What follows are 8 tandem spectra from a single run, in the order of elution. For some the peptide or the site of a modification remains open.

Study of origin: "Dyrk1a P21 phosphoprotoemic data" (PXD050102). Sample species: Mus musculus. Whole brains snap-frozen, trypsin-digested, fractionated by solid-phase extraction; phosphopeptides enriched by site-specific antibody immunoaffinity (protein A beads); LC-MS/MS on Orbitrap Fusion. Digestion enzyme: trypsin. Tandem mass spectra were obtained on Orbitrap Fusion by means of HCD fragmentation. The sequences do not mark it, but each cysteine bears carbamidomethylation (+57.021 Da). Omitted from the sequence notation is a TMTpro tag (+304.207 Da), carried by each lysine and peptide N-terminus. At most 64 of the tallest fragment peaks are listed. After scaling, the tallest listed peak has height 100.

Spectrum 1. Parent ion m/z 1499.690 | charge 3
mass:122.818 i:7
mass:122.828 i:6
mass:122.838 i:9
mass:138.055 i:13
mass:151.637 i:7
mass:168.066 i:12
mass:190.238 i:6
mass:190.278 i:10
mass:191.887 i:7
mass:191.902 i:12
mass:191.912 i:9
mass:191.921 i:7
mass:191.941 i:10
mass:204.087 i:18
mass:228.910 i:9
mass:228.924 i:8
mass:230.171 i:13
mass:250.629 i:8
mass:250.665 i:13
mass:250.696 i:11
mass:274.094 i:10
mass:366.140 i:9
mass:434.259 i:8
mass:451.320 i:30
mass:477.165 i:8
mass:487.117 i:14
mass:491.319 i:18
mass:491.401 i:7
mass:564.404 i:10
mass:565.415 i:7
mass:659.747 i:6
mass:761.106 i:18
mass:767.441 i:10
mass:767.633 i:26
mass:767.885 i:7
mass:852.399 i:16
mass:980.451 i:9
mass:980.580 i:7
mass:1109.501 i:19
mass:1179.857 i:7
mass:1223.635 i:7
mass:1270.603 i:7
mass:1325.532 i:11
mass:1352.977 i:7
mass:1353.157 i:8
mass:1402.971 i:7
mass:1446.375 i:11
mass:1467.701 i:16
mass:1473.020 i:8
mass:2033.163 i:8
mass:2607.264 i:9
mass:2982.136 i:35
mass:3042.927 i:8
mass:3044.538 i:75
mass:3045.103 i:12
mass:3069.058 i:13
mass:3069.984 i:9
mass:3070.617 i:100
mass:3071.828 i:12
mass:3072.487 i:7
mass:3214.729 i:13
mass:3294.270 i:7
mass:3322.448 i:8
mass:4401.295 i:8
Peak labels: 434.259 is b1; 451.320 is y1; 564.404 is y2; 852.399 is b5; 980.451 is b6; 980.580 is y6; 1109.501 is b7
Candidate: ESESDQEPEEEIGM[Oxidation]TSEKNDETES[Phospho]TETSVLK selected as M+1 [15%]; or ESESDQEPEEEIGM[Oxidation]TSEKNDETEST[Phospho]ETSVLK selected as M+1 [10%]; or ESESDQEPEEEIGM[Oxidation]TS[Phospho]EKNDETESTETSVLK selected as M+1 [10%]; or ESESDQEPEEEIGM[Oxidation]TSEKNDET[Phospho]ESTETSVLK selected as M+1 [5%]; or something else [60%]

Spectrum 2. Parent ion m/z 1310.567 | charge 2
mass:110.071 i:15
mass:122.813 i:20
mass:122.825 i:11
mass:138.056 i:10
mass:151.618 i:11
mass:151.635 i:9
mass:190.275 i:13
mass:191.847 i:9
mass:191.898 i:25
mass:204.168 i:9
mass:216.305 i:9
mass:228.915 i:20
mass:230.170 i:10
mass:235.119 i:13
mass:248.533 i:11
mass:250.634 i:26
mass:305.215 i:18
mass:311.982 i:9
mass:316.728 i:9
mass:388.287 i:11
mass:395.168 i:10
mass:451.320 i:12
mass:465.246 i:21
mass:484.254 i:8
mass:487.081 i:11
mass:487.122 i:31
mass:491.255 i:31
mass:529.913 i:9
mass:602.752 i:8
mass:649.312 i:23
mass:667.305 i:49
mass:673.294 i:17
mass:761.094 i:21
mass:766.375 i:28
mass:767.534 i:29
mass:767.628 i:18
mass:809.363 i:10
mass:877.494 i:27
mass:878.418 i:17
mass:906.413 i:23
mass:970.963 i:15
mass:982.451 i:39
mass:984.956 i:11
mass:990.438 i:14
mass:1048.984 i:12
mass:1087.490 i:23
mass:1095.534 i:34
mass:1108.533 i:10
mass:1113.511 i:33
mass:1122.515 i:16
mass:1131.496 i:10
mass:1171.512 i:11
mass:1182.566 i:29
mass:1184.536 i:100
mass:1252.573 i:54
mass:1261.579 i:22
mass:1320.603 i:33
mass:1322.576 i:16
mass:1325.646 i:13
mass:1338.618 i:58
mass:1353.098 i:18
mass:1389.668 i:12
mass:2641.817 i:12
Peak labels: 110.071 is immonium H; 305.215 is cleaved tag; 395.168 is int(HQE); 465.246 is b1; 649.312 is int(PPGPYH); 667.305 is b3; 673.294 is y5; 766.375 is b4; 982.451 is b6; 990.438 is y8; 1087.490 is y9; 1095.534 is b7; 1122.515 is b18-H3PO4^2; 1171.512 is b18^2; 1182.566 is b8; 1184.536 is y10; 1261.579 is prec-H3PO4^2; 1338.618 is b10-H3PO4
Candidate: CSDVSELSSS[Phospho]PPGPYHQEPY [85%]; or CSDVSELSS[Phospho]SPPGPYHQEPY [10%]

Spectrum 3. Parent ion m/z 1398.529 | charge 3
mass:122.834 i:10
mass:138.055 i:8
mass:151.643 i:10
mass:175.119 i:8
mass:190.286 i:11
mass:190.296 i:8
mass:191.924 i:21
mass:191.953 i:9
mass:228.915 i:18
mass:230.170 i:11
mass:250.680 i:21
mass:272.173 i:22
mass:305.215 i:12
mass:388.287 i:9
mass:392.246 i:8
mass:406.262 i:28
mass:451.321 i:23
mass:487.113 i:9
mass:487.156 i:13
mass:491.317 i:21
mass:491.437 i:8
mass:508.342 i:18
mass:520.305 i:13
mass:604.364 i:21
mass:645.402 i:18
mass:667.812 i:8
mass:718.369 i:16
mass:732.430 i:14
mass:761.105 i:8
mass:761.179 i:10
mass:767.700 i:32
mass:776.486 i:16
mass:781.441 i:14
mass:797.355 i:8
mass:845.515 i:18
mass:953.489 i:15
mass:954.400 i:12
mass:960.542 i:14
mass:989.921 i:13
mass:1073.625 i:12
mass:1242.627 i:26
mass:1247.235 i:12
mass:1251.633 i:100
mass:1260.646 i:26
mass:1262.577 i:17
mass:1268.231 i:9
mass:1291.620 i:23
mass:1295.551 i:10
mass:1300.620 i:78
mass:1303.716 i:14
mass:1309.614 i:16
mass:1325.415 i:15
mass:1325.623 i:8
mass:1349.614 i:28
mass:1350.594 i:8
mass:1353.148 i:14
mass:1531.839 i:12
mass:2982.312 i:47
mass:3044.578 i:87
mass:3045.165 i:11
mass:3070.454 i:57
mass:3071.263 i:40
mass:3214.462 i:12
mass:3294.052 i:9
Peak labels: 305.215 is cleaved tag; 406.262 is b1; 451.321 is y1; 604.364 is b3; 667.812 is y9^2; 781.441 is y4; 953.489 is y6; 954.400 is y14^2; 989.921 is y15^2
Candidate: TPTPLM[Oxidation]ANDS[Phospho]T[Phospho]ET[Phospho]S[Phospho]EAGEEEEDHEGDSENK [35%]; or TPT[Phospho]PLM[Oxidation]ANDS[Phospho]T[Phospho]ETS[Phospho]EAGEEEEDHEGDSENK [10%]; or TPT[Phospho]PLM[Oxidation]ANDS[Phospho]TET[Phospho]S[Phospho]EAGEEEEDHEGDSENK [10%]; or TPT[Phospho]PLM[Oxidation]ANDS[Phospho]T[Phospho]ET[Phospho]SEAGEEEEDHEGDSENK [5%]; or something else [40%]

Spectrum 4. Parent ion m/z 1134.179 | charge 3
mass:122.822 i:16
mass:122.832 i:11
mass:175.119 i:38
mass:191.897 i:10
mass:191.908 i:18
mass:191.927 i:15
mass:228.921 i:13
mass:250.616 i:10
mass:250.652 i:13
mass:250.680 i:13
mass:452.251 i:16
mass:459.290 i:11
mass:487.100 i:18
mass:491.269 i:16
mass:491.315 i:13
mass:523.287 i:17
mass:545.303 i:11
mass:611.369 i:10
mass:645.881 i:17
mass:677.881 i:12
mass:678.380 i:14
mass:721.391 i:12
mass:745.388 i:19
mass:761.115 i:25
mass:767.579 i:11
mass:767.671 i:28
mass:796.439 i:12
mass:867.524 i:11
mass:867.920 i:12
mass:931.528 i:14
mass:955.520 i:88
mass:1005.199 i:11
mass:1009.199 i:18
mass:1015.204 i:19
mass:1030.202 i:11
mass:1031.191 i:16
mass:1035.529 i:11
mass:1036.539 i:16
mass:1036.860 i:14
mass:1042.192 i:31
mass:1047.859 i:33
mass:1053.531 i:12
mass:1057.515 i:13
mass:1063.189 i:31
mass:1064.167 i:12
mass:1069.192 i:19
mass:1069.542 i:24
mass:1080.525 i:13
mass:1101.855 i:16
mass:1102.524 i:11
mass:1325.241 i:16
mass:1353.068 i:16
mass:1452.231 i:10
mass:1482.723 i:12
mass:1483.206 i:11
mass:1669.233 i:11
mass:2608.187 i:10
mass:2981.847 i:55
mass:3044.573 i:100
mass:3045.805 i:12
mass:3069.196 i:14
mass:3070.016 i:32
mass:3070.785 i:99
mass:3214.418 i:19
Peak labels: 175.119 is y1; 452.251 is b1; 459.290 is b2-CH4SO; 523.287 is b2; 545.303 is y4; 677.881 is b10-H3PO4^2; 678.380 is b10-H3PO4^2 M+1; 721.391 is b4; 745.388 is y6; 867.524 is b6-CH4SO; 867.920 is b13-NH3^2; 931.528 is b6; 955.520 is y8
Candidate: M[Oxidation]APTPIPTRS[Phospho]PSDS[Phospho]STAST[Phospho]PIAEQIER [15%]; or M[Oxidation]APTPIPTRS[Phospho]PSDSS[Phospho]TAST[Phospho]PIAEQIER [10%]; or M[Oxidation]APTPIPTRS[Phospho]PS[Phospho]DSSTAST[Phospho]PIAEQIER [10%]; or M[Oxidation]APTPIPTRS[Phospho]PSDSSTAS[Phospho]T[Phospho]PIAEQIER [10%]; or something else [55%]

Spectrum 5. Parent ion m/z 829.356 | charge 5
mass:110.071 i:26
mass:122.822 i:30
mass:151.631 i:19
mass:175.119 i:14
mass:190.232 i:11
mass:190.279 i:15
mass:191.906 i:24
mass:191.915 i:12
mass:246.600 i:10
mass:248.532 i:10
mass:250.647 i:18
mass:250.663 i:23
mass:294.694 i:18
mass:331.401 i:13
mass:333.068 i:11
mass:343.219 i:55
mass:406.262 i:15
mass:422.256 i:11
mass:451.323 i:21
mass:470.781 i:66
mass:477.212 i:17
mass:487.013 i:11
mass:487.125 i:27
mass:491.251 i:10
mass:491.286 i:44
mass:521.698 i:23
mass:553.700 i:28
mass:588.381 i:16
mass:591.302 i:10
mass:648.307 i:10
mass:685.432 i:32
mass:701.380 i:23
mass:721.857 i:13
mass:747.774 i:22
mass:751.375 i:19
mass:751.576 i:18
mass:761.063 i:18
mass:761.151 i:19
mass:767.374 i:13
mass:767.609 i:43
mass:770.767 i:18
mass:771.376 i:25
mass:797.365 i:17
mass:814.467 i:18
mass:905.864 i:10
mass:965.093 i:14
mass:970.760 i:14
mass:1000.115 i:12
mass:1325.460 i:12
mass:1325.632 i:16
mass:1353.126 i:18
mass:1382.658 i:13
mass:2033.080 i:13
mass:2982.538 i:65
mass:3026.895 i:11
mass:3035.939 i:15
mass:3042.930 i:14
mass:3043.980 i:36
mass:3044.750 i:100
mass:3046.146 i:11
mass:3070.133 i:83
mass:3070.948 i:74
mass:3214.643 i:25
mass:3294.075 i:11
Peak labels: 110.071 is immonium H; 294.694 is y2^2; 343.219 is y3^2; 406.262 is b1; 422.256 is y5^2; 451.323 is y1; 470.781 is y6^2; 588.381 is y2; 685.432 is y3; 701.380 is b4-H3PO4; 751.375 is y11-NH3^2; 814.467 is b5-H3PO4; 3070.133 is b23-H2O
Candidate: TPS[Phospho]ELHNDNFS[Phospho]LS[Phospho]TIAEGS[Phospho]HPNDDPSAPHK [35%]; or TPS[Phospho]ELHNDNFS[Phospho]LST[Phospho]IAEGS[Phospho]HPNDDPSAPHK [20%]; or TPS[Phospho]ELHNDNFS[Phospho]LS[Phospho]T[Phospho]IAEGSHPNDDPSAPHK [15%]; or TPS[Phospho]ELHNDNFSLS[Phospho]T[Phospho]IAEGS[Phospho]HPNDDPSAPHK [15%]; or something else [15%]

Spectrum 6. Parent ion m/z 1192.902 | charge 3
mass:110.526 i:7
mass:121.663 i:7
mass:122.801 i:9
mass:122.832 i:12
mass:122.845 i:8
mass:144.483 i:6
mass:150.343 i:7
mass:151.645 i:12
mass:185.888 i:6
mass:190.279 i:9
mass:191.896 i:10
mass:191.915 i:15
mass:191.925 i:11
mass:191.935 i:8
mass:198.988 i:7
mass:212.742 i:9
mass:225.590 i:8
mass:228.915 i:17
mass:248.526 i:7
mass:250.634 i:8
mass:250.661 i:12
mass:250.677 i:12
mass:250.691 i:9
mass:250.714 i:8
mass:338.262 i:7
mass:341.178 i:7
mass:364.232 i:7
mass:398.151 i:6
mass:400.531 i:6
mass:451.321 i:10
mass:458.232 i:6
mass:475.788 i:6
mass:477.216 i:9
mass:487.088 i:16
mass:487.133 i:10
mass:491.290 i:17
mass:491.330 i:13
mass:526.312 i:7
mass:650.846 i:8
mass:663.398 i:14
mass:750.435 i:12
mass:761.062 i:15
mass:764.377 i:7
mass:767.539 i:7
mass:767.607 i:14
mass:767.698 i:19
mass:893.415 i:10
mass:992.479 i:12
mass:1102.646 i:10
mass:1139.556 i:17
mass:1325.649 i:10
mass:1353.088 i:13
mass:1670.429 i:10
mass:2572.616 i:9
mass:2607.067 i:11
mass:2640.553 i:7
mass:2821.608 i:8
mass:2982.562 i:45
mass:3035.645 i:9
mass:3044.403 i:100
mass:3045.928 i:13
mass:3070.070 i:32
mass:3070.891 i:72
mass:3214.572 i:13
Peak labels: 451.321 is y1; 663.398 is y3; 750.435 is y4; 764.377 is b4; 893.415 is b5; 992.479 is b6; 1102.646 is y8; 1139.556 is b7
Candidate: ENTDEVFPDEQLS[Phospho]DGEN[Deamidated]GIPVGVSPDK [45%]; or ENTDEVFPDEQLS[Phospho]DGENGIPVGVSPDK selected as M+1 [40%]; or something else [15%]

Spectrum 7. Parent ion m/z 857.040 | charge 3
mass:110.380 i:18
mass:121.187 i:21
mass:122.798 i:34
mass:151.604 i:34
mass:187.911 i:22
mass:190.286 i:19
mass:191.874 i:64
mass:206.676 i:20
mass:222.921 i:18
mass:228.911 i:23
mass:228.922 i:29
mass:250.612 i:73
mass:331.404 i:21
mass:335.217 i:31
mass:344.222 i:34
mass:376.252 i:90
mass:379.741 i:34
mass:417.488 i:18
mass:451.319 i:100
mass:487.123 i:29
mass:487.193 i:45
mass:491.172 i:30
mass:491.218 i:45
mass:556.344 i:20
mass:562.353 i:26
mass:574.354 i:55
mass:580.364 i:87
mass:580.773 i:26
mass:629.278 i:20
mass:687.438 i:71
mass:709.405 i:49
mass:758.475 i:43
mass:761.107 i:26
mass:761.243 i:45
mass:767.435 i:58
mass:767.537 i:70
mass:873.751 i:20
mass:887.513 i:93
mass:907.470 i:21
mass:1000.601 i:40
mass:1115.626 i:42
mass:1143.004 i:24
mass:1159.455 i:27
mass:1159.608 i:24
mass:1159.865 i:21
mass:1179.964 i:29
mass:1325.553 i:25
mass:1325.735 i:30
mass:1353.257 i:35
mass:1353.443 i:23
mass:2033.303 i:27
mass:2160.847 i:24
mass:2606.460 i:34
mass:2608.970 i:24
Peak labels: 376.252 is b1; 451.319 is y1; 556.344 is b3-H2O; 562.353 is y2-H2O; 574.354 is b3; 580.364 is y2; 687.438 is b4; 709.405 is y3; 758.475 is b5; 887.513 is b6; 907.470 is y5-H3PO4; 1000.601 is b7; 1115.626 is b8
Candidate: APTLAELDS[Phospho]S[Phospho]DS[Phospho]EEEK [95%]

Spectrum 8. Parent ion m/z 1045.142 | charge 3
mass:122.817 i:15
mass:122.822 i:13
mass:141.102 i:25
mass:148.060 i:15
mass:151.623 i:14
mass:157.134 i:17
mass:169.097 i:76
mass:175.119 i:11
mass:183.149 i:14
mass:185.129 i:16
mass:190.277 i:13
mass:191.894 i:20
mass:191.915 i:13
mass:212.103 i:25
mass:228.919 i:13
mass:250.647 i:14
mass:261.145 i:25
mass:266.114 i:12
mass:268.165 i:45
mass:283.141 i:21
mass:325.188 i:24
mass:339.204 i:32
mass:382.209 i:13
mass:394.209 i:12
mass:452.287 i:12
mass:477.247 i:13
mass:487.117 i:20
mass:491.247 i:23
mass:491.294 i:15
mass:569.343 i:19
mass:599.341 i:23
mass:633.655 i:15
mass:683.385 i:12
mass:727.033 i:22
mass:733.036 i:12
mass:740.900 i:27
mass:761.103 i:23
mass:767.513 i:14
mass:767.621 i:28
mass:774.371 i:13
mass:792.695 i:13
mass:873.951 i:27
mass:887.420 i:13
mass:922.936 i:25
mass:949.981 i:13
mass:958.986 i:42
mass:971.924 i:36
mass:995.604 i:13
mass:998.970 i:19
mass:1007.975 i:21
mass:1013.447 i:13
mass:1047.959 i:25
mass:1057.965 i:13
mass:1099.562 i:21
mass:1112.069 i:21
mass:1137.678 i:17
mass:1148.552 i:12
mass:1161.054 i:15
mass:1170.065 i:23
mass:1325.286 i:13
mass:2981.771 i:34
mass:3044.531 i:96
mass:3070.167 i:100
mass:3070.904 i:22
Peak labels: 148.060 is y1; 261.145 is y2; 569.343 is b5^2; 599.341 is y6; 683.385 is b8^2; 740.900 is b9^2; 887.420 is b12-H3PO4^2; 922.936 is b13-H3PO4^2; 971.924 is b13^2; 995.604 is b3; 1013.447 is b14-H2O^2; 1137.678 is b5
Candidate: EKEAAGGNDS[Phospho]S[Phospho]GATS[Phospho]PINPAVALE [55%]; or EKEAAGGNDS[Phospho]S[Phospho]GAT[Phospho]SPINPAVALE [30%]